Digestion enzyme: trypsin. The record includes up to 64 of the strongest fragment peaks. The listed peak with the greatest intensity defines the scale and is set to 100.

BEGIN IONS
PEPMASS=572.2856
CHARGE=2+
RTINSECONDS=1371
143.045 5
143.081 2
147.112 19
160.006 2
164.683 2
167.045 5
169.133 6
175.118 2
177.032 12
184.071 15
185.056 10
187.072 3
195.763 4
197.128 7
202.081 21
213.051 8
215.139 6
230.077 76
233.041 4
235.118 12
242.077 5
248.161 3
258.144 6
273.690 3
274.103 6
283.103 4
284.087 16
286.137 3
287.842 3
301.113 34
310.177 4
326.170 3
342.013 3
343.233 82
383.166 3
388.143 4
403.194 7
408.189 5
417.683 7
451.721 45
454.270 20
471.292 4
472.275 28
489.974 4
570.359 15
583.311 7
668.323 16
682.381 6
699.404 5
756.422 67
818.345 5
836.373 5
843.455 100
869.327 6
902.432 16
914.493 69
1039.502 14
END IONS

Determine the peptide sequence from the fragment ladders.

For the precursor at m/z 572.2856 in charge state 2+, the neutral mass is 1142.557 Da.

The y-ion series, read from the C-terminus, with a start of 19.018 (water plus a proton):
y1 147.112: +128.094 = K
y3 343.233: +196.121 = a gap consistent with P + V
y4 471.292: +128.059 = Q
y5 570.359: +99.067 = V
y6 699.404: +129.045 = E
y7 756.422: +57.018 = G
y8 843.455: +87.033 = S
y9 914.493: +71.038 = A
Gap from the last y ion to MH+: 229.07 = a gap consistent with D + N

b-ion ladder, read starting at the N-terminus, from a single proton (1.007):
b2 230.077: +229.070 = a gap consistent with D + N
b3 301.113: +71.036 = A
b4 388.143: +87.030 = S

From these steps alone: (229.070 Da)ASGEVQ(196.121 Da)K.

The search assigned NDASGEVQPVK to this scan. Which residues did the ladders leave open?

229.070 = ND (calculated 229.070)
196.121 = PV (calculated 196.121)
Peptide mass: 1142.557 Da (calculated).

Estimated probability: 0.99
Fragment matches: 147.11 = y1, 169.13 = int. PV-CO, 187.07 = int. DA, 197.13 = int. PV, 202.08 = a2, 213.05 = b2-NH3, 230.08 = b2, 274.10 = int. DAS, 283.10 = b3-H2O, 284.09 = b3-NH3, 286.14 = int. GEV, 301.11 = b3, 343.23 = y3, 388.14 = b4, 471.29 = y4, 570.36 = y5, 682.38 = y6-NH3, 699.40 = y6, 756.42 = y7, 843.46 = y8, 914.49 = y9